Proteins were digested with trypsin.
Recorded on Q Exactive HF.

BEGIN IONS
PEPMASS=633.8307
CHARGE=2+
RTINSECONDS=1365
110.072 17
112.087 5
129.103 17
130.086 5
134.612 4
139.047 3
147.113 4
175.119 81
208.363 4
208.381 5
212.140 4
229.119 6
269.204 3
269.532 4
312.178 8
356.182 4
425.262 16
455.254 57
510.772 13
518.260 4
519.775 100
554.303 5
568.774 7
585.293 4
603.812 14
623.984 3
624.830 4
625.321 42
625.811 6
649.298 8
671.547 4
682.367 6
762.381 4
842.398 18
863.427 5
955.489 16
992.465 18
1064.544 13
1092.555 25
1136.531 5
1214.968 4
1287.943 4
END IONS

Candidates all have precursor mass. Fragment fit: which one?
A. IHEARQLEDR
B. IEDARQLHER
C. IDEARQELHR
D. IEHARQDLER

Answer: C, IDEARQELHR. Matches (b and y ions) = 2 for A, 6 for B, 12 for C and 2 for D.

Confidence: 99%
Ions assigned:
mz,ion
110.07,imm(H)
112.09,imm(R-NH3)
175.12,y1
229.12,b2
312.18,y2
425.26,y3
455.25,y7 2+
510.77,y8-H2O 2+
519.78,y8 2+
554.30,y4
568.77,y9-NH3 2+
585.29,b5
624.83,parent-H2O 2+
625.32,parent-NH3 2+
682.37,y5
842.40,b7
955.49,b8
1064.54,a9
1092.56,b9
1136.53,y9-NH3